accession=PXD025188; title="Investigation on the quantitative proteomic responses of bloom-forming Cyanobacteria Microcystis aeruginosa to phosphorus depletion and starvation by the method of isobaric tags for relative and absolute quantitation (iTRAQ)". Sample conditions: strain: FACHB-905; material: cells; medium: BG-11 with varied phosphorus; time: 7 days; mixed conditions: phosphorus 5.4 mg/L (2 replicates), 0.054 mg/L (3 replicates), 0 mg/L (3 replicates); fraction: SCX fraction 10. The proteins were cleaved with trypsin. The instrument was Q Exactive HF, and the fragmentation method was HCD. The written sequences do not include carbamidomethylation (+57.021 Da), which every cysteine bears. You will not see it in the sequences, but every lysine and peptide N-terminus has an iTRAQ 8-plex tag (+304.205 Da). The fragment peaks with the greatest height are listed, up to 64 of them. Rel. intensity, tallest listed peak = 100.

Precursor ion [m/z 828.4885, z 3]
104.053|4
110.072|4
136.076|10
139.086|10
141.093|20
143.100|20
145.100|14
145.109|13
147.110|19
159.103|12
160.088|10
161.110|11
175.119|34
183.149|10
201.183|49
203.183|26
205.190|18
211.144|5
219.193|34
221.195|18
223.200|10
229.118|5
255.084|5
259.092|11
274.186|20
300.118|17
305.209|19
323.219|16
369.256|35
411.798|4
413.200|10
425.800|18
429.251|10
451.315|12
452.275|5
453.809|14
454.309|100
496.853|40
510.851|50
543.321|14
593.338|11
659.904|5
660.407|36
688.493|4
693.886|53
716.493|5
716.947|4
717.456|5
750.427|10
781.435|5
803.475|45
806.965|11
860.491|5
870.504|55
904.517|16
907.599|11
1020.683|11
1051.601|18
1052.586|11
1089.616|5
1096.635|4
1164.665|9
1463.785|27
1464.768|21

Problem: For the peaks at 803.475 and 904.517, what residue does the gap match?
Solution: Delta = 101.042; match: threonine (T) (residue mass 101.048).

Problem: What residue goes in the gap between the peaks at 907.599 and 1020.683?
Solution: For a gap of 113.084, the match is leucine or isoleucine (L/I), with residue mass 113.084.

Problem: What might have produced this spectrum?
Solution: KLGIPSDLFTPIFAISR - good, 90%

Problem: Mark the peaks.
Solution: 454.309 b3++ | 510.851 b4++ | 803.475 y7 | 660.407 b7++ | 369.256 b1++ | 175.119 y1 | 1463.785 y13 | 305.209 whole tag | 425.800 b2++ | 1051.601 y9 | 300.118 PSD internal | 904.517 y8 | 593.338 y5 | 907.599 b3 | 1020.683 b4 | 413.200 IPSD internal | 429.251 y4-NH3 | 1164.665 y10 | 716.947 b8++

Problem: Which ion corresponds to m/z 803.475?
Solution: mz=803.475; ion=y7; description=the last 7 residues (PIFAISR), charge 1+

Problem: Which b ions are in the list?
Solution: b1, b2, b3, b4, b7 and b8.